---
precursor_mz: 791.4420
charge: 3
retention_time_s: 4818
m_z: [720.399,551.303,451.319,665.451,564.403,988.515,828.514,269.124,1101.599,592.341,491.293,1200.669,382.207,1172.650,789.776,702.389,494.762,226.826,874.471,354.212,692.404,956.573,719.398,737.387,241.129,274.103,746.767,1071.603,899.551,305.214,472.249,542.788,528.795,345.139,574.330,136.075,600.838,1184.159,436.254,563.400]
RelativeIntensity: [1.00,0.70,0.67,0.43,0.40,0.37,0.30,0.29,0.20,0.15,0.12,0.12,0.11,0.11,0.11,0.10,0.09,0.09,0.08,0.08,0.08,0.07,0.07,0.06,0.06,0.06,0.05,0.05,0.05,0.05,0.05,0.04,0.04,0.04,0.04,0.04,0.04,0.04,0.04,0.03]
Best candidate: [TMTpro]-WTQPGNIVTN[Deamidated]GAYTLK[TMTpro] [near certain, 98%]
Modified residues: a TMTpro tag on the N-terminus, deamidation on N10 and a TMTpro tag on K16 | Elemental formula: C96[13C]14H172N22[15N]4O31 | Theoretical neutral mass: 2371.3033 Da | Mass error: +0.4 ppm | Explained intensity: 76% | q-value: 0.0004 | Precursor neutral mass: 2371.304 Da | Stretches of unproven order: P4-G5
Fragment assignments: 136.075 immonium Y, 269.124 PGN internal, 274.103 TN[Deamidated]G internal, 305.214 tag ion, 345.139 TN[Deamidated]GA internal, 382.207 PGNI internal, 451.319 y1+, 491.293 b1+, 564.403 y2+, 574.330 b2-H2O+, 592.341 b2+, 665.451 y3+, 692.404 a3+, 702.389 b3-H2O+, 720.399 b3+, 828.514 y4+, 874.471 b5+, 899.551 y5+, 956.573 y6+, 988.515 b6+, 1071.603 y7+, 1101.599 b7+, 1172.650 y8+, 1200.669 b8+

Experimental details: Enzymatic digestion was performed using trypsin. Mass spectrometer used: Orbitrap Fusion Lumos.